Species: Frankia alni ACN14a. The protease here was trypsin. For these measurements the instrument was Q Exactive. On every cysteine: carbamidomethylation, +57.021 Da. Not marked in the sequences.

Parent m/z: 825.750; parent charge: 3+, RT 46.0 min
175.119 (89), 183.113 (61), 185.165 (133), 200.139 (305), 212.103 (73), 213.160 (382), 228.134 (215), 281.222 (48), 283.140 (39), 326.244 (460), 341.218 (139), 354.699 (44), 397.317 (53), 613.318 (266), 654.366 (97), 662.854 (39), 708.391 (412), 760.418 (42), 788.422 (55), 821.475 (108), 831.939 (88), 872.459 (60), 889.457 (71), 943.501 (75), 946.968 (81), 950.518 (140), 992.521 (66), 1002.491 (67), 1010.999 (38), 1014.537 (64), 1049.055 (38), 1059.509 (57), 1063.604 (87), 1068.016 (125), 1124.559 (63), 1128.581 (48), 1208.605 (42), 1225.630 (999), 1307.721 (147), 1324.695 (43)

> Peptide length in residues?
Residues: 22.

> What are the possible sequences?
  NLLNQDDSGPNPFLEIPNHGKR, very strong, 99%

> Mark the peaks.
y1+ +R at 175.119, y6+ at 708.391, y6++ at 354.699, y7+ +I at 821.475, y8+ +E at 950.518, y9+ +L at 1063.604, y11+ +PF at 1307.721, y11++ at 654.366, y14++ +GPN at 788.422, y15++ +S at 831.939, y16++ +D at 889.457, y17++ +D at 946.968, y18++ +Q at 1010.999, y19++ +N at 1068.016, y20++ +L at 1124.559, b2+ +NL at 228.134, b3+ +L at 341.218, y18-NH3++ at 1002.491, y19-NH3++ at 1059.509, a2+ at 200.139, internal PN at 212.103
Probable second peptide in the scan: VLLVPNAANNAEVVAR, 2+, precursor 825.47. Ions: b2+ at 213.160, b3+ at 326.244, y8+ at 872.459, y9+ at 943.501, y10+ at 1014.537, y11+ at 1128.581, y12+ at 1225.630, y13+ at 1324.695